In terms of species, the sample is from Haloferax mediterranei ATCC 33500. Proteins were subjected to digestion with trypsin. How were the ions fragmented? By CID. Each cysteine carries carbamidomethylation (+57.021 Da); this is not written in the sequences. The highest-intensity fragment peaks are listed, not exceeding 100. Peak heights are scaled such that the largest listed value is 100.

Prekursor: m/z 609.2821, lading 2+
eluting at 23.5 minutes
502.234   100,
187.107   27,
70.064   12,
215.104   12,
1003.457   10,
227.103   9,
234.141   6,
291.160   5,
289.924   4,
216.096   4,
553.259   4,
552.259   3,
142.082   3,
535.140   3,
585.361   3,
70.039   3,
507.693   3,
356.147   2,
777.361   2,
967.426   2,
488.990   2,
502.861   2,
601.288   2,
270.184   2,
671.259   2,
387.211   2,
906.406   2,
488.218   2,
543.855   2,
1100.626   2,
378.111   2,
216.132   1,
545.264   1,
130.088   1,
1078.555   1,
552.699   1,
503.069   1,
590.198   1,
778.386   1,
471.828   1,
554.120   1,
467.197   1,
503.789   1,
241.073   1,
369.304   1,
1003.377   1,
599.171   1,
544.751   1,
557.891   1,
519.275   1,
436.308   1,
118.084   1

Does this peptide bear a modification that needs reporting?
Modifications to report: none.

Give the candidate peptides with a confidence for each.
#1 DVPEEEEVGSK - confident

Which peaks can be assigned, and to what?
234.141 (y2) | 519.275 (y5) | 777.361 (y7) | 906.406 (y8) | 1003.457 (y9) | 502.234 (y9²⁺) | 215.104 (b2) | 130.088 (y1-NH3) | 216.132 (y2-H2O) | 187.107 (a2) | 227.103 (int(PE)) | 356.147 (int(PEE)) | 70.064 (Imm-P)